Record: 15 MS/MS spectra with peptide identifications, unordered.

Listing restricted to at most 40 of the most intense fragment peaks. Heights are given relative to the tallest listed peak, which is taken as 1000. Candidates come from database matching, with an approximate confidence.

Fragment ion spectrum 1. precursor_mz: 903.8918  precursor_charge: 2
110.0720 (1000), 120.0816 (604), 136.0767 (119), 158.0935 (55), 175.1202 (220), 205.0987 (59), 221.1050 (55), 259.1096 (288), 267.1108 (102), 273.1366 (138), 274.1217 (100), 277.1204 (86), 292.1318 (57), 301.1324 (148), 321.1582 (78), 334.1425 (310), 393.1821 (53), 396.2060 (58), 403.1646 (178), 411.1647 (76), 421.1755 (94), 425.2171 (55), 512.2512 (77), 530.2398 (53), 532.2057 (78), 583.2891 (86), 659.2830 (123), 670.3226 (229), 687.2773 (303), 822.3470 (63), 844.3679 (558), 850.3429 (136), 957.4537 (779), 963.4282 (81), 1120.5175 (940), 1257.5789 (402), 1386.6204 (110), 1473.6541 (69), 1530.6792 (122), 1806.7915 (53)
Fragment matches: H immonium (110.0720) | F immonium (120.0816) | Y immonium (136.0767) | y(1)-NH3 (158.0935) | y(1) (175.1202) | int. FG (205.0987) | b(2)-H2O (259.1096) | int. EH (267.1108) | int. HY-CO (273.1366) | int. FGS-H2O (274.1217) | b(2) (277.1204) | int. FGS (292.1318) | int. HY (301.1324) | y(2)-NH3 (321.1582) | b(3) (334.1425) | a(4) (393.1821) | b(4)-H2O (403.1646) | int. GSEH (411.1647) | b(4) (421.1755) | y(3) (425.2171) | y(4) (512.2512) | b(5)-H2O (532.2057) | y(5) (583.2891) | a(6) (659.2830) | y(6) (670.3226) | b(6) (687.2773) | a(7) (822.3470) | y(7) (844.3679) | b(7) (850.3429) | y(8) (957.4537) | b(8) (963.4282) | y(9) (1120.5175) | y(10) (1257.5789) | y(11) (1386.6204) | y(12) (1473.6541) | y(13) (1530.6792) | precursor (1806.7915)
Top hit: [Acetyl]-SFGSEHYLC[Propionamide]SASSYR (prob. 99%)
Modifications: acetylation on the N-terminus and propionamide on C9; Protein: Alpha-internexin (Ina, P46660); Species: Mus musculus

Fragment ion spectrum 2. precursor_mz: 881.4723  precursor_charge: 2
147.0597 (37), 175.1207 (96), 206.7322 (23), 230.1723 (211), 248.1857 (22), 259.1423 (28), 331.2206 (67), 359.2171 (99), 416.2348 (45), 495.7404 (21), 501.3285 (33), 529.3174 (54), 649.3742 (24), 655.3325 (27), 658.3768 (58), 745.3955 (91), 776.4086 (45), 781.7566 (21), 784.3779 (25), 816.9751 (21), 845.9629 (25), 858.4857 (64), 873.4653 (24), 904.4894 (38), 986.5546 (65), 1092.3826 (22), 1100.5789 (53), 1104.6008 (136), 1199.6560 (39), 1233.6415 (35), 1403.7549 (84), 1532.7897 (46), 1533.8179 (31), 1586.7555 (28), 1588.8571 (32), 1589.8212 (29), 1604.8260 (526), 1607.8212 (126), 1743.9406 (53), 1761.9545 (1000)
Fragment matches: y(1) (175.1207) | cleaved tag (230.1723) | y(2)-NH3 (259.1423) | a(1) (331.2206) | b(1) (359.2171) | b(2) (416.2348) | a(3) (501.3285) | b(3) (529.3174) | b(4) (658.3768) | b(5) (745.3955) | y(7) (776.4086) | b(6) (858.4857) | y(8) (904.4894) | b(7) (986.5546) | b(9) (1100.5789) | y(10) (1104.6008) | b(10) (1199.6560) | y(11) (1233.6415) | y(13) (1403.7549) | precursor (1761.9545)
Top hit: [TMT6plex]-EGLESLQGGVC[Propionamide]LTR (prob. 99%)
Modifications: a TMT 6/10/11-plex tag on the N-terminus and propionamide on C11; Protein: Ephrin-B3 (Efnb3, O35393); Species: Mus musculus

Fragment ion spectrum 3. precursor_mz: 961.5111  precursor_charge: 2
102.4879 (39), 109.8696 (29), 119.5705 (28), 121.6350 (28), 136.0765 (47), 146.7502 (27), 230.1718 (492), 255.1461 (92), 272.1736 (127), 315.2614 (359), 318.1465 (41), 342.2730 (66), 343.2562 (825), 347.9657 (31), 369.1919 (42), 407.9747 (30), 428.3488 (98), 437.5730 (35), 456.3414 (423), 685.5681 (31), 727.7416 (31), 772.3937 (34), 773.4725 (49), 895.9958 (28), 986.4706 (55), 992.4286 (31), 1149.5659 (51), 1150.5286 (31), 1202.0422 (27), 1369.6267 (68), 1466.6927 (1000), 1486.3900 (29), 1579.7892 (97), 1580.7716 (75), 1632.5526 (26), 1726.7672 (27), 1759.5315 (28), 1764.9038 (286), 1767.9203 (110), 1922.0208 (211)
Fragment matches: Y immonium (136.0765) | cleaved tag (230.1718) | y(2)-NH3 (255.1461) | y(2) (272.1736) | a(1) (315.2614) | int. PGY (318.1465) | b(1) (343.2562) | y(3)-NH3 (369.1919) | a(2) (428.3488) | b(2) (456.3414) | b(5) (773.4725) | y(8) (986.4706) | y(9) (1149.5659) | y(11) (1369.6267) | y(12) (1466.6927) | y(13) (1579.7892) | precursor (1922.0208)
Top hit: [TMT6plex]-LLPGYYMNLNQNPR (prob. 90%)
Modifications: a TMT 6/10/11-plex tag on the N-terminus

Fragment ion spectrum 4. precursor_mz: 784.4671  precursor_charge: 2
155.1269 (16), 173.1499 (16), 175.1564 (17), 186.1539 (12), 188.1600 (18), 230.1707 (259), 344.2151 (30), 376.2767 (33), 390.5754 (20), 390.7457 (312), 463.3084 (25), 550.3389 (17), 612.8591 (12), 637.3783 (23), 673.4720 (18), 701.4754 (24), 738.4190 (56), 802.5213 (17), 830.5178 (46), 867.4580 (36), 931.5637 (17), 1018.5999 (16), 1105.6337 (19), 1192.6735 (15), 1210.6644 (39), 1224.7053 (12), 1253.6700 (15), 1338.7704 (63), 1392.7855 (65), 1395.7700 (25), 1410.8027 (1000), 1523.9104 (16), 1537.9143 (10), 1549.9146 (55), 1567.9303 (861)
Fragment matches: cleaved tag (230.1707) | b(1) (344.2151) | y(1) (376.2767) | y(2) (463.3084) | y(3) (550.3389) | y(7) 2+ (612.8591) | y(4) (637.3783) | a(2) (673.4720) | b(2) (701.4754) | y(5) (738.4190) | a(3) (802.5213) | b(3) (830.5178) | y(6) (867.4580) | b(4) (931.5637) | b(5) (1018.5999) | b(6) (1105.6337) | b(7) (1192.6735) | y(7) (1224.7053) | precursor (1567.9303)
Top hit: [TMT6plex]-NK[TMT6plex]ETSSSK[TMT6plex] (prob. 90%)
Modifications: a TMT 6/10/11-plex tag on the N-terminus, a TMT 6/10/11-plex tag on K2 and a TMT 6/10/11-plex tag on K8; Protein: Breast carcinoma-amplified sequence 1 homolog (Bcas1, Q80YN3); Species: Mus musculus

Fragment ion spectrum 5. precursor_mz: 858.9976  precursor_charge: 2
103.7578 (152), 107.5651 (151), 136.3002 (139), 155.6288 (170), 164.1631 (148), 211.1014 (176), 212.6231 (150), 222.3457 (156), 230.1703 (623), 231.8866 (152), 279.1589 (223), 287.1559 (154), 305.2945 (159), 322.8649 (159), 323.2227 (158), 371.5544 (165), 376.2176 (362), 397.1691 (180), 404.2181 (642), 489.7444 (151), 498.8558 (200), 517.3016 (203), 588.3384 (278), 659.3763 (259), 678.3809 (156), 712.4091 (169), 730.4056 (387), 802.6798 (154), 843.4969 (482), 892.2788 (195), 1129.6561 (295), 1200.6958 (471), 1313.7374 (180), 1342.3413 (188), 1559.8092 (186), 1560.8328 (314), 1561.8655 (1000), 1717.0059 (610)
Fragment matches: cleaved tag (230.1703) | a(1) (376.2176) | b(1) (404.2181) | b(2) (517.3016) | b(3) (588.3384) | b(4) (659.3763) | b(5)-H2O (712.4091) | b(5) (730.4056) | b(6) (843.4969) | y(11) (1129.6561) | y(12) (1200.6958)
Top hit: [TMT6plex]-C[Propionamide]LAAALIVLTESGR (prob. 90%)
Modifications: a TMT 6/10/11-plex tag on the N-terminus and propionamide on C1; Protein: Isoform M1 of Pyruvate kinase PKM (Pkm, P52480-2); Species: Mus musculus

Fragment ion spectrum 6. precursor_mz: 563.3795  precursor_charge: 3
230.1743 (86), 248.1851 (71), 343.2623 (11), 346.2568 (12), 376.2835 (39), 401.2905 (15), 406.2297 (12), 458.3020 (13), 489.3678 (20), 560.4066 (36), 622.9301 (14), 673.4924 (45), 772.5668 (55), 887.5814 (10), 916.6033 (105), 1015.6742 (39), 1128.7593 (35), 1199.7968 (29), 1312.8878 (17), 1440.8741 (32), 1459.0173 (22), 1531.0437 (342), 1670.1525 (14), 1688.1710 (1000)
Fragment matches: cleaved tag (230.1743) | y(1) (376.2835) | b(3) 2+ (401.2905) | y(2) (489.3678) | y(3) (560.4066) | y(7) 2+ (622.9301) | y(4) (673.4924) | y(5) (772.5668) | b(4) (916.6033) | b(5) (1015.6742) | b(6) (1128.7593) | b(7) (1199.7968) | b(8) (1312.8878)
Top hit: [TMT6plex]-TLK[TMT6plex]DVIALK[TMT6plex] (prob. 99%)
Modifications: a TMT 6/10/11-plex tag on the N-terminus, a TMT 6/10/11-plex tag on K3 and a TMT 6/10/11-plex tag on K9; Protein: Contactin-associated protein-like 2 (Cntnap2, Q9CPW0); Species: Mus musculus

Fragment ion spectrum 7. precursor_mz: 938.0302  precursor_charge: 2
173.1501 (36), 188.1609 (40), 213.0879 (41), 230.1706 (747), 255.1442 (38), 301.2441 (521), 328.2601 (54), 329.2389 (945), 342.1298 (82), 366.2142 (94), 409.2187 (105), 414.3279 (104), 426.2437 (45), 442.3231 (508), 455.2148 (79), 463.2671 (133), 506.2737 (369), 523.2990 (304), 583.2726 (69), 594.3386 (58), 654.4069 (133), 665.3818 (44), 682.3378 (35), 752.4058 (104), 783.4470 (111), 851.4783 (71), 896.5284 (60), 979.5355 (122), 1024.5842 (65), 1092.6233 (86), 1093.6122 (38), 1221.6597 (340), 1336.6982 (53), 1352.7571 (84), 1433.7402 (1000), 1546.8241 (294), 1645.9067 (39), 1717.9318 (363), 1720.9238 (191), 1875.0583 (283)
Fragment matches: int. PD (213.0879) | cleaved tag (230.1706) | y(2)-NH3 (255.1442) | a(1) (301.2441) | b(1) (329.2389) | int. PDE (342.1298) | y(4)-NH3 (409.2187) | a(2) (414.3279) | y(4) (426.2437) | b(2) (442.3231) | int. LPDE (455.2148) | y(5)-NH3 (506.2737) | y(5) (523.2990) | int. PDELQ (583.2726) | y(6) (594.3386) | b(4) (654.4069) | y(7) (665.3818) | int. PDELQV (682.3378) | y(8) (752.4058) | b(5) (783.4470) | y(9) (851.4783) | b(6) (896.5284) | y(10) (979.5355) | b(7) (1024.5842) | y(11) (1092.6233) | y(12) (1221.6597) | y(13) (1336.6982) | b(11) (1352.7571) | y(14) (1433.7402) | y(15) (1546.8241) | precursor (1875.0583)
Top hit: [TMT6plex]-VLPDELQVSAAPPGPR (prob. 99%)
Modifications: a TMT 6/10/11-plex tag on the N-terminus; Protein: Immunoglobulin superfamily member 8 (Igsf8, Q8R366); Species: Mus musculus

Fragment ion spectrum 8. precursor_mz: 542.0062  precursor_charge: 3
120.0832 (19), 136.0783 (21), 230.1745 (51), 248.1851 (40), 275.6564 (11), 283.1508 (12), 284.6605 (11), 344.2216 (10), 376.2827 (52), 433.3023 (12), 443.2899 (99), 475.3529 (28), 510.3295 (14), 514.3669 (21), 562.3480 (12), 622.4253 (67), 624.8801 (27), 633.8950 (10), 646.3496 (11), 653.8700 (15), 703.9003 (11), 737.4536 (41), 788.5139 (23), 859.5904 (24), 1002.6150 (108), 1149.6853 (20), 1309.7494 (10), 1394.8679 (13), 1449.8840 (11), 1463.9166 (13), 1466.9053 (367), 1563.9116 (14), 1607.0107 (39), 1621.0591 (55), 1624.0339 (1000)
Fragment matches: F immonium (120.0832) | cleaved tag (230.1745) | y(1) (376.2827) | y(2) (475.3529) | y(3) (622.4253) | b(7) 2+ (624.8801) | y(4) (737.4536) | b(3) (788.5139) | b(5) (1002.6150) | b(6) (1149.6853) | precursor (1624.0339)
Top hit: [TMT6plex]-K[TMT6plex]SNVDFVK[TMT6plex] (prob. 90%)
Modifications: a TMT 6/10/11-plex tag on the N-terminus, a TMT 6/10/11-plex tag on K1 and a TMT 6/10/11-plex tag on K8; Protein: Heat shock 70 kDa protein 12A (Hspa12a, Q8K0U4); Species: Mus musculus

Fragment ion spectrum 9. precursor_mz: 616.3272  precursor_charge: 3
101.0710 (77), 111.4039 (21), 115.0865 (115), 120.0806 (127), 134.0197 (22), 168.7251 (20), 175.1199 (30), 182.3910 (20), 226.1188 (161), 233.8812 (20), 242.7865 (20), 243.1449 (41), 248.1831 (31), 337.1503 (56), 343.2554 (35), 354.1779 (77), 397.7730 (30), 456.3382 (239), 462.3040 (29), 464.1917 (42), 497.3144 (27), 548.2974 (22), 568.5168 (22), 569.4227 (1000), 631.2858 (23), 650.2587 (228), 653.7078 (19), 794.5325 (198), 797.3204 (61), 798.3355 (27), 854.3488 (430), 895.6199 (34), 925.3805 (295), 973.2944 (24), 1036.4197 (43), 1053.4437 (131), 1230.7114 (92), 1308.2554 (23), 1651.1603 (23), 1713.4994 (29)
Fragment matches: Q immonium (101.0710) | F immonium (120.0806) | y(1) (175.1199) | int. PQ (226.1188) | b(1) (343.2554) | int. PQQ (354.1779) | b(2) (456.3382) | y(3) (464.1917) | b(3) (569.4227) | y(5) (650.2587) | b(5) (794.5325) | y(6) (797.3204) | y(7) (854.3488) | y(8) (925.3805) | y(9)-NH3 (1036.4197) | y(9) (1053.4437)
Top hit: [TMT6plex]-LLLPQQAGFGEC[Propionamide]DR (prob. 99%)
Modifications: a TMT 6/10/11-plex tag on the N-terminus and propionamide on C12; Protein: Endonuclease domain-containing 1 protein (Endod1, Q8C522); Species: Mus musculus

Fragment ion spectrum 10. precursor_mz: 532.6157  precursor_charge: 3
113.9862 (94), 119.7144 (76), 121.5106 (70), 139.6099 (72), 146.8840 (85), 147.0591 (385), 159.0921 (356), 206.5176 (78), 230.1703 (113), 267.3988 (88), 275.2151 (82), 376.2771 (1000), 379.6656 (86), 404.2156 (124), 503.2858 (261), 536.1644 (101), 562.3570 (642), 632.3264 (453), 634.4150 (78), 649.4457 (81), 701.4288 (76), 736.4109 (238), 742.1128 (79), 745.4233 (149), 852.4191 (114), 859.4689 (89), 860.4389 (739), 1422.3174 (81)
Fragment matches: W immonium (159.0921) | cleaved tag (230.1703) | y(1) (376.2771) | b(1) (404.2156) | b(2) (503.2858) | y(2) (562.3570) | b(3) (632.3264) | y(3) (736.4109) | b(4) (745.4233) | b(5) (860.4389)
Top hit: [TMT6plex]-C[Propionamide]VELDC[Propionamide]WK[TMT6plex] (prob. 99%)
Modifications: a TMT 6/10/11-plex tag on the N-terminus, propionamide on C1, propionamide on C6 and a TMT 6/10/11-plex tag on K8

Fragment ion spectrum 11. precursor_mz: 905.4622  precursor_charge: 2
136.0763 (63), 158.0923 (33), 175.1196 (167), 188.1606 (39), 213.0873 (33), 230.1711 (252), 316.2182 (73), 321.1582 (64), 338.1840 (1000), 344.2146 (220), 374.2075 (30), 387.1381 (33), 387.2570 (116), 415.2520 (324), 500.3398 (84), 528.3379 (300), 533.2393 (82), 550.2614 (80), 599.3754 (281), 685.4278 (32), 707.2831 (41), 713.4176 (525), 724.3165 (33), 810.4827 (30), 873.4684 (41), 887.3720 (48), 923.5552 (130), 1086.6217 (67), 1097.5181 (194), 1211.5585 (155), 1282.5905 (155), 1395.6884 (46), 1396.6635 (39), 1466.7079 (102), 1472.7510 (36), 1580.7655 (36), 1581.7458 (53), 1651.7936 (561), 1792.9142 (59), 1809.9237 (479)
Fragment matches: Y immonium (136.0763) | y(1)-NH3 (158.0923) | y(1) (175.1196) | int. PD (213.0873) | cleaved tag (230.1711) | a(1) (316.2182) | y(2)-NH3 (321.1582) | y(2) (338.1840) | b(1) (344.2146) | int. PLY (374.2075) | int. C[Propionamide]PD (387.1381) | a(2) (387.2570) | b(2) (415.2520) | a(3) (500.3398) | b(3) (528.3379) | y(4)-NH3 (533.2393) | y(4) (550.2614) | b(4) (599.3754) | a(5) (685.4278) | y(5)-NH3 (707.2831) | b(5) (713.4176) | y(5) (724.3165) | y(6) (887.3720) | b(7) (923.5552) | b(8) (1086.6217) | y(8) (1097.5181) | y(9) (1211.5585) | y(10) (1282.5905) | y(11) (1395.6884) | y(12) (1466.7079) | b(11) (1472.7510) | precursor (1809.9237)
Top hit: [TMT6plex]-NALANPLYC[Propionamide]PDYR (prob. 99%)
Modifications: a TMT 6/10/11-plex tag on the N-terminus and propionamide on C9; Protein: Cytochrome b-c1 complex subunit 2, mitochondrial (Uqcrc2, Q9DB77); Species: Mus musculus

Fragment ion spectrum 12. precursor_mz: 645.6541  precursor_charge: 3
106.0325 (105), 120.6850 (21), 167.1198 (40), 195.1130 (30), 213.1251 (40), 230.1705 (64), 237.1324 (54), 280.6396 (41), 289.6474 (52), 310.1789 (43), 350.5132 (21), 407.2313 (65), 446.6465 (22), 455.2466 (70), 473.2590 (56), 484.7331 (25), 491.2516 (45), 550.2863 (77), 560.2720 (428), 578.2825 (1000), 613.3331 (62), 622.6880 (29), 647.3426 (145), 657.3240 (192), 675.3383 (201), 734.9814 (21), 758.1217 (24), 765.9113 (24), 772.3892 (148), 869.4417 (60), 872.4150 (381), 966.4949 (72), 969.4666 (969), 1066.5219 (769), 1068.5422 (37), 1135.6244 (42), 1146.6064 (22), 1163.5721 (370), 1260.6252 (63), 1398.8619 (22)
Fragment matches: int. PP-CO (167.1198) | int. PP (195.1130) | cleaved tag (230.1705) | b(2) (491.2516) | a(3) (550.2863) | b(3)-H2O (560.2720) | b(3) (578.2825) | a(4) (647.3426) | b(4)-H2O (657.3240) | b(4) (675.3383) | b(5) (772.3892) | b(6) (869.4417) | y(8) (872.4150) | b(7) (966.4949) | y(9) (969.4666) | y(10) (1066.5219) | y(11) (1163.5721) | y(12) (1260.6252)
Top hit: [TMT6plex]-SC[Propionamide]SPPPPPPEPTSEGR (prob. 90%)
Modifications: a TMT 6/10/11-plex tag on the N-terminus and propionamide on C2; Protein: Breast carcinoma-amplified sequence 1 homolog (Bcas1, Q80YN3); Species: Mus musculus

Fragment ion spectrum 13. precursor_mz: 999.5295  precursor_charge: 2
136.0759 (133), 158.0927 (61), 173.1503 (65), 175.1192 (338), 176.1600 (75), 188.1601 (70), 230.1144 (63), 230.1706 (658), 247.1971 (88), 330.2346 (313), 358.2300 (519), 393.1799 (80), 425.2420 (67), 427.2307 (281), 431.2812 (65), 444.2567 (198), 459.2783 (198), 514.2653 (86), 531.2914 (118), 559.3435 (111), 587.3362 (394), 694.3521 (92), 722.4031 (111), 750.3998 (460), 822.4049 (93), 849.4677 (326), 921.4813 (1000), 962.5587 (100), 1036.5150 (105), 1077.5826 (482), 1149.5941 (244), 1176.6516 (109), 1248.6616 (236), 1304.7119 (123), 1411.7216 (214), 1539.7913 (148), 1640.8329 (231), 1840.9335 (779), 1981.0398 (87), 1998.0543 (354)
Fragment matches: Y immonium (136.0759) | y(1)-NH3 (158.0927) | y(1) (175.1192) | int. TQ (230.1144) | cleaved tag (230.1706) | a(1) (330.2346) | b(1) (358.2300) | int. TQY (393.1799) | y(4)-NH3 (427.2307) | a(2) (431.2812) | y(4) (444.2567) | b(2) (459.2783) | y(5)-NH3 (514.2653) | y(5) (531.2914) | a(3) (559.3435) | b(3) (587.3362) | y(6) (694.3521) | a(4) (722.4031) | b(4) (750.3998) | y(7) (822.4049) | b(5) (849.4677) | y(8) (921.4813) | b(6) (962.5587) | y(9) (1036.5150) | b(7) (1077.5826) | y(10) (1149.5941) | b(8) (1176.6516) | y(11) (1248.6616) | b(9) (1304.7119) | y(12) (1411.7216) | y(13) (1539.7913) | y(14) (1640.8329) | precursor (1998.0543)
Top hit: [TMT6plex]-QTQYVLDVQYSPTAR (prob. 99%)
Modifications: a TMT 6/10/11-plex tag on the N-terminus; Protein: Cell adhesion molecule 4 (Cadm4, Q8R464); Species: Mus musculus

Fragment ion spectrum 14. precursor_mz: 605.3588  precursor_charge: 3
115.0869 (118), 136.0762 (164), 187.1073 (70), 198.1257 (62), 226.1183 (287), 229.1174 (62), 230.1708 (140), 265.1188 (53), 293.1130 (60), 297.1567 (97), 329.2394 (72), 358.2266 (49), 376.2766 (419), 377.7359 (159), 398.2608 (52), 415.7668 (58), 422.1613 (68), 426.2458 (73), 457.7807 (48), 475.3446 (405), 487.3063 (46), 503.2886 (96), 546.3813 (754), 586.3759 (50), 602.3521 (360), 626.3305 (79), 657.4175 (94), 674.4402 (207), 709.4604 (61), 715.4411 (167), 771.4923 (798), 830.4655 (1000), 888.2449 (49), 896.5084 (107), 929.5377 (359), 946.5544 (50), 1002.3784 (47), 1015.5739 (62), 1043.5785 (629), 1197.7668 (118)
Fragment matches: int. PQ-CO (198.1257) | int. PQ (226.1183) | int. LD (229.1174) | cleaved tag (230.1708) | int. PQA (297.1567) | b(1) (329.2394) | y(1) (376.2766) | y(5)-NH3 2+ (377.7359) | y(2) (475.3446) | b(2) (503.2886) | y(3) (546.3813) | b(3) (602.3521) | y(4)-NH3 (657.4175) | y(4) (674.4402) | b(4) (715.4411) | y(5) (771.4923) | b(5) (830.4655) | b(6) (929.5377) | b(7) (1043.5785)
Top hit: [TMT6plex]-VC[Propionamide]VLDVNPQAVK[TMT6plex] (prob. 99%)
Modifications: a TMT 6/10/11-plex tag on the N-terminus, propionamide on C2 and a TMT 6/10/11-plex tag on K12; Protein: MAGUK p55 subfamily member 2 (Mpp2, Q9WV34); Species: Mus musculus

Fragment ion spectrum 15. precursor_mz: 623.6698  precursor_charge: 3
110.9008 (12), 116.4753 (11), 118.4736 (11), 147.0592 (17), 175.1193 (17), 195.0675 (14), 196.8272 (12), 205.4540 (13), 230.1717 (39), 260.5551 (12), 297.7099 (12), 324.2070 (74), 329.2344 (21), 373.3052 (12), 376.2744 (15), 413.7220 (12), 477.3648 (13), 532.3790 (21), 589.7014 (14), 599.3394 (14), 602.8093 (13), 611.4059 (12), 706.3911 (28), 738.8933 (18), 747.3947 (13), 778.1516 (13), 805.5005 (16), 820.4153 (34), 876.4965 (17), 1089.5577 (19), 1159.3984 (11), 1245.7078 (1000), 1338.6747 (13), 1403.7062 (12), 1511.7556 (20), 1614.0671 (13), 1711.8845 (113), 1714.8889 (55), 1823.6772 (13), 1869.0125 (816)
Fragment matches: cleaved tag (230.1717) | y(3) 2+ (324.2070) | y(1) (376.2744) | y(2) (532.3790) | b(4) (706.3911) | y(11) 2+ (738.8933) | b(6) (876.4965) | b(8)-H2O (1089.5577)
Top hit: [TMT6plex]-YLAEVAC[Propionamide]GDDRK[TMT6plex] (prob. 90%)
Modifications: a TMT 6/10/11-plex tag on the N-terminus, propionamide on C7 and a TMT 6/10/11-plex tag on K12; Protein: 14-3-3 protein theta (Ywhaq, P68254); Species: Mus musculus

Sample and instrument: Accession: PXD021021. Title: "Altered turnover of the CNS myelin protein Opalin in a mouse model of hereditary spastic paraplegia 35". The sample is from Mus musculus. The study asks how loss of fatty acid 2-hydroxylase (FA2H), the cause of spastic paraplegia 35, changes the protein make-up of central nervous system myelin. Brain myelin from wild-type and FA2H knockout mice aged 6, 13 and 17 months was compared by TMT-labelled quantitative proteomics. The proteins were cleaved with trypsin. Tandem mass spectra were obtained on LTQ Orbitrap Velos. The software merged each recognised isotope cluster into one peak at charge 1.